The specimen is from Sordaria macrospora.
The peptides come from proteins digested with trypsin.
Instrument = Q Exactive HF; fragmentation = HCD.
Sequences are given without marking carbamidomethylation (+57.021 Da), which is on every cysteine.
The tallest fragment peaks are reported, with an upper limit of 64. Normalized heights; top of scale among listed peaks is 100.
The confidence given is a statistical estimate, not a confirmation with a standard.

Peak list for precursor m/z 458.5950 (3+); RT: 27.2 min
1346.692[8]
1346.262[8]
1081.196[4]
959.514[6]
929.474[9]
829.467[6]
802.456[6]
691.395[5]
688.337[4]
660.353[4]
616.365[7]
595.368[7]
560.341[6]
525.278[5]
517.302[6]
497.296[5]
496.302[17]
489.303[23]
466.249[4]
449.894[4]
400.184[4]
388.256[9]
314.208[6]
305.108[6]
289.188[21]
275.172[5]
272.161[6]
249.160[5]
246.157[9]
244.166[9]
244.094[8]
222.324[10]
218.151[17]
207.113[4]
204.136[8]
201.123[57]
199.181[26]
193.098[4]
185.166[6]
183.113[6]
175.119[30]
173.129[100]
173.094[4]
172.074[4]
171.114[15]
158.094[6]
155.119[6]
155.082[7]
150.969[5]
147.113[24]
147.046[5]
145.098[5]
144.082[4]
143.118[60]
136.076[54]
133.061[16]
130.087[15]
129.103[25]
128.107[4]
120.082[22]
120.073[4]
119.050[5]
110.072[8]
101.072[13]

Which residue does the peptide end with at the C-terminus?
Lysine (K).

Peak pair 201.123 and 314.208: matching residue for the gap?
The gap comes to 113.085. The residue that fits is leucine or isoleucine (L/I), residue mass 113.084.

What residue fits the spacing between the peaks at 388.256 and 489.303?
Gap 101.047: threonine (T), residue mass 101.048.

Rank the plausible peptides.
TVIIGGGDTATVAAK
Probability: 0.99

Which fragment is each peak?
m/z 147.11: y1
m/z 218.15: y2
m/z 289.19: y3
m/z 145.10: y3²⁺
m/z 388.26: y4
m/z 489.30: y5
m/z 560.34: y6
m/z 201.12: b2
m/z 314.21: b3
m/z 129.10: y1-H2O
m/z 130.09: y1-NH3
m/z 272.16: y3-NH3
m/z 929.47: y11-H2O
m/z 183.11: b2-H2O
m/z 173.13: a2
m/z 172.07: int. GGG

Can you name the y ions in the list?
y1, y2, y3, y4, y5 and y6.

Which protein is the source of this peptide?
Phosphoglycerate kinase (SMACR_03048, A0A8S8ZW14), residues 368 to 382.